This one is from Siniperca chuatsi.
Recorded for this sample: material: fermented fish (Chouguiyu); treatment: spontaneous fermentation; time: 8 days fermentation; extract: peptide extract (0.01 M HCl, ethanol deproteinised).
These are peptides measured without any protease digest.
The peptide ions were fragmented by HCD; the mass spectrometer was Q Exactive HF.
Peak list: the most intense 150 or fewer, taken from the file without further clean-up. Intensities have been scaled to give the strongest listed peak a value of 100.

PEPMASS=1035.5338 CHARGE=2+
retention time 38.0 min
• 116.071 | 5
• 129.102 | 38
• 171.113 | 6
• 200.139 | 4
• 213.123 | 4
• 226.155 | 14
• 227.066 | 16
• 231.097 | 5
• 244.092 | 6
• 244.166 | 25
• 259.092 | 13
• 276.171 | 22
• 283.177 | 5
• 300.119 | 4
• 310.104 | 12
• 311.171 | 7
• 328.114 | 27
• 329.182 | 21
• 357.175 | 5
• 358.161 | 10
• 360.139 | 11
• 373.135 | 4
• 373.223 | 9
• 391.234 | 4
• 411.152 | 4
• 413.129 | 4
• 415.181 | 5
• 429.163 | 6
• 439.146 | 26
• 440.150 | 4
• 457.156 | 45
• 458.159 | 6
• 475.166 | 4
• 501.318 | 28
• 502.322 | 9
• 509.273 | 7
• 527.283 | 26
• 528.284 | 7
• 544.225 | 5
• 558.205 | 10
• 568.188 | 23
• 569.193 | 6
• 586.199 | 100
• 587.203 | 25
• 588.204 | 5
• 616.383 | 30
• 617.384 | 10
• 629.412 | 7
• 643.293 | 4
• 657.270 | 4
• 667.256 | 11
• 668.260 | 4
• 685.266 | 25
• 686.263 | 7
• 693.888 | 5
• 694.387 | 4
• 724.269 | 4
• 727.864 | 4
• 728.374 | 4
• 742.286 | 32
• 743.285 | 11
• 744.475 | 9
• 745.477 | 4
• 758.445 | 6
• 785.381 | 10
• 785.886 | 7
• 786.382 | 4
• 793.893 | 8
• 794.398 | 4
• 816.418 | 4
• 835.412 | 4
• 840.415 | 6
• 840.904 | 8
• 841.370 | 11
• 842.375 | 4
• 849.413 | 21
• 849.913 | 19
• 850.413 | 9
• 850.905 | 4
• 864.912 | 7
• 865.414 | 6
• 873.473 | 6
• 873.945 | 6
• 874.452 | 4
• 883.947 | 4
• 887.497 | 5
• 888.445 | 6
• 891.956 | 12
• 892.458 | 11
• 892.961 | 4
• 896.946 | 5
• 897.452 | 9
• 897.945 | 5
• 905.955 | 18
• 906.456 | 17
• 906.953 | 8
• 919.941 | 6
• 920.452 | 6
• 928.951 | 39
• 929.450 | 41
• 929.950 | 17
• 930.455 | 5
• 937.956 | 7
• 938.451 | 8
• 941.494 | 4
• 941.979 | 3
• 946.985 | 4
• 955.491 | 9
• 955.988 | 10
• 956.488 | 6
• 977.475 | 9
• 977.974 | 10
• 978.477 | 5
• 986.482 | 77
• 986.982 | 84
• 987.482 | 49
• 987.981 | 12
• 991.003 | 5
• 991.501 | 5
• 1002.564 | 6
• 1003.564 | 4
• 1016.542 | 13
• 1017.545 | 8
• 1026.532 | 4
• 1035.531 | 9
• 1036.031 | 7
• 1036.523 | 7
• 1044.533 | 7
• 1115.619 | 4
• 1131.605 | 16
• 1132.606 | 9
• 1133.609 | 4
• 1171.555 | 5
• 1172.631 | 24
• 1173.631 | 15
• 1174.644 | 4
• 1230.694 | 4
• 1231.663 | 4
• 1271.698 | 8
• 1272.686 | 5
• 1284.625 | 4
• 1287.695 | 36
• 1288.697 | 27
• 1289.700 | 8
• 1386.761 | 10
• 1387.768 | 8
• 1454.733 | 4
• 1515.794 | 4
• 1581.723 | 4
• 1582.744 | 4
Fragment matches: b2 +KA 200.14, b3 +E 329.18, b5 +PT 527.28, b14 1454.73, b14^2 727.86, b15^2 +D 785.38, b16^2 +Q 849.41, b17^2 +I 905.96, b18^2 +V 955.49, b19^2 +A 991.00, b3-H2O 311.17, b5-H2O 509.27, b16-NH3^2 840.90, b17-H2O^2 896.95, precursor-H2O^2 1026.53, precursor^2 1035.53, b5 M+1 528.28, b15^2 M+1 785.89, b15^2 M+2 786.38, b16^2 M+1 849.91, b16^2 M+2 850.41, b17-H2O^2 M+1 897.45, b17^2 M+1 906.46, b17^2 M+2 906.95, b18^2 M+1 955.99, b18^2 M+2 956.49, b19^2 M+1 991.50, precursor^2 M+1 1036.03
Proposed peptide: KAEPTPGKMQGSLEDQIVAA
How sure: 0.90
Modified residues: none | Chemical formula: C88H148N24O31S | Theoretical neutral mass: 2069.0463 Da | Backbone bonds with an ion: 9 of 19 | Observed mass: 2069.053 Da